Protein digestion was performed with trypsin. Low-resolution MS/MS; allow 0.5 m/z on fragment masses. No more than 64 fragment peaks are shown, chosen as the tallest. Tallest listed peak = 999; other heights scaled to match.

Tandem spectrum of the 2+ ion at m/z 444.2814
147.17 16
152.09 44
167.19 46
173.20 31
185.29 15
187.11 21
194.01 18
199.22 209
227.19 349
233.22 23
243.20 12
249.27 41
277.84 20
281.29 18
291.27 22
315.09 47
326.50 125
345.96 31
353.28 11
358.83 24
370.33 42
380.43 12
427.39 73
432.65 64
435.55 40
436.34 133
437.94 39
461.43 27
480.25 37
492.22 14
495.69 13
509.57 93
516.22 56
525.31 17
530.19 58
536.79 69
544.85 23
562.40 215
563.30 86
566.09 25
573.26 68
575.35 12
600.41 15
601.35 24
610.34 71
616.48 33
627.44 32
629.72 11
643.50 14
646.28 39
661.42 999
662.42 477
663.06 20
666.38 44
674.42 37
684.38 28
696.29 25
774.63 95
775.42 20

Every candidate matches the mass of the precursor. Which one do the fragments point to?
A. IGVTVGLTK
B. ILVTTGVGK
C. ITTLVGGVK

It is B, ILVTTGVGK. The counts of b and y ions that match are 3 for A, 10 for B and 2 for C.

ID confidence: 99%
Assignments:
- 187.11: y2-NH3
- 199.22: a2
- 227.19: b2
- 326.50: b3
- 427.39: b4
- 461.43: y5
- 562.40: y6
- 563.30: y6 iso1
- 661.42: y7
- 662.42: y7 iso1
- 666.38: b7-H2O
- 684.38: b7
- 774.63: y8